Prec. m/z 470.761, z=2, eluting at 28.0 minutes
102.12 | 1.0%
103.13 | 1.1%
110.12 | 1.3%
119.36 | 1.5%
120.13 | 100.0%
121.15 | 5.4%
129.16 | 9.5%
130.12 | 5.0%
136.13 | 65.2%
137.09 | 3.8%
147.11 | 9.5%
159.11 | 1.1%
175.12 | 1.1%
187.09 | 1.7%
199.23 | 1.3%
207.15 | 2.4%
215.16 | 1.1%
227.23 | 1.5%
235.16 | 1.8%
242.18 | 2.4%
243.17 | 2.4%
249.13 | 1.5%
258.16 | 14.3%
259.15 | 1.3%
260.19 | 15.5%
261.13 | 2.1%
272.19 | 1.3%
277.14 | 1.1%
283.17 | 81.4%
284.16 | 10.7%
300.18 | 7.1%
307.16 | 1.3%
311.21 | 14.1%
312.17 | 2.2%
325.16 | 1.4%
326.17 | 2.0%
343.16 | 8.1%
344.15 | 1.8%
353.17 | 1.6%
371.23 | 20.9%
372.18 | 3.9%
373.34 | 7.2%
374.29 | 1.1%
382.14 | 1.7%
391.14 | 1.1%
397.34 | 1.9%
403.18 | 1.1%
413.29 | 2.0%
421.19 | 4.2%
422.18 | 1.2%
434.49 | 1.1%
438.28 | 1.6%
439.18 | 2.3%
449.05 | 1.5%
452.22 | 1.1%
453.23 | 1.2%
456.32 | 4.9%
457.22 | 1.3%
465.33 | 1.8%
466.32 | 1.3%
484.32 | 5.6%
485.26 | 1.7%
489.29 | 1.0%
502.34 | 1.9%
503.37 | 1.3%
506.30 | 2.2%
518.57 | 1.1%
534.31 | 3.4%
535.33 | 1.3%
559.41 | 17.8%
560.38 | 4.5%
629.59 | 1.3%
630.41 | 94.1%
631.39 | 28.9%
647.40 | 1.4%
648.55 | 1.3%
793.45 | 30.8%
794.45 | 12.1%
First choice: FYAGEIIK (secure)
Modified residues: none; Molecular formula: C46H69N9O12; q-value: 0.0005; Protein: Flavin reductase like domain-containing protein (Ccel_1037, B8I9D9); Taxon: Ruminiclostridium cellulolyticum; Observed mass: 939.507 Da
Fragment assignments: y1-H2O at 129.16, Imm-Y at 136.13, y1 at 147.11, y2-H2O at 242.18, y2-NH3 at 243.17, y2 at 260.19, a2 at 283.17, b2 at 311.21, y3 at 373.34, y3 M+1 at 374.29, b4-H2O at 421.19, b4-H2O M+1 at 422.18, b4 at 439.18, y4-H2O at 484.32, y4-H2O M+1 at 485.26, y5 at 559.41, y5 M+1 at 560.38, y6 at 630.41, y6 M+1 at 631.39, y7 at 793.45, b7 at 794.45

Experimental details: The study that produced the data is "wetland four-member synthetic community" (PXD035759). Experimental condition: organism: Ruminiclostridium cellulolyticum + Desulfovibrio vulgaris + Methanospirillum hungatei + Methanosaeta concilii; strain: H10 + Hildenborough + JF-1 + GP6; material: cells (quad-culture cell pellet); medium: modified VM medium with 10 g/L cellulose. Peptides were produced with trypsin as the protease. Instrument: LTQ Orbitrap Elite; fragmentation: HCD. Low-resolution MS/MS; allow 0.5 m/z on fragment masses.